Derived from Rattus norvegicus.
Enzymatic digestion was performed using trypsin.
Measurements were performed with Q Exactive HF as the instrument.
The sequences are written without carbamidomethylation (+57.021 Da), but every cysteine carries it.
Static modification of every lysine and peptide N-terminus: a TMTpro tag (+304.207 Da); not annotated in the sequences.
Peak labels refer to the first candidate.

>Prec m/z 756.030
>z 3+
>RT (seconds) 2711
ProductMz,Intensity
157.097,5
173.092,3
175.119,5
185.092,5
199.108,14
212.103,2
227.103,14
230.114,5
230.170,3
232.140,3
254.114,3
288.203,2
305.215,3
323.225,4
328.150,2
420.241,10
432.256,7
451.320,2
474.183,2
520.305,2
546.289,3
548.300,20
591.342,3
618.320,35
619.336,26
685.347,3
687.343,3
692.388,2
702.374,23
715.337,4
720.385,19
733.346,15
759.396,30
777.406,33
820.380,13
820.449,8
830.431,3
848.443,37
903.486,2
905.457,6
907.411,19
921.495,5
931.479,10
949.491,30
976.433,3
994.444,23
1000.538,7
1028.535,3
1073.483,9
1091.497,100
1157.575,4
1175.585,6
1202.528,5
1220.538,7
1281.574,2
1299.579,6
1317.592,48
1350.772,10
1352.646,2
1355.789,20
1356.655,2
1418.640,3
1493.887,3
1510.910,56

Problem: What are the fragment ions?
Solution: 175.12 [y1], 232.14 [y2], 432.26 [y4], 618.32 [y6], 733.35 [y7], 820.38 [y8], 907.41 [y9], 994.44 [y10], 1091.50 [y11], 1220.54 [y12], 1317.59 [y13], 1418.64 [y14], 420.24 [b1], 548.30 [b2], 619.34 [b3], 720.39 [b4], 777.41 [b5], 848.44 [b6], 949.49 [b7], 1175.59 [b9], 715.34 [y7-H2O], 976.43 [y10-H2O], 1073.48 [y11-H2O], 1202.53 [y12-H2O], 1299.58 [y13-H2O], 702.37 [b4-H2O], 759.40 [b5-H2O], 830.43 [b6-H2O], 931.48 [b7-H2O], 1028.54 [b8-H2O], 1157.58 [b9-H2O], 520.31 [a2], 591.34 [a3], 692.39 [a4], 820.45 [a6], 921.50 [a7], 157.10 [internal PS-CO], 173.09 [internal AT], 185.09 [internal PS], 199.11 [internal TP], 212.10 [internal ATG-H2O], 227.10 [internal PE], 230.11 [internal ATG], 328.15 [internal TPE], 474.18 [internal PSSSN[+0.9840]], 305.22 [tag ion]

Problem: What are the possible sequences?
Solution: DQATGATPEPSSSN[+0.9840]GESLGR, 99%

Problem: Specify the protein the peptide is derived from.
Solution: Phosphatidylinositol transfer protein, membrane-associated 2 (Pitpnm2, A0A8I6AUE0), residues 276 to 295.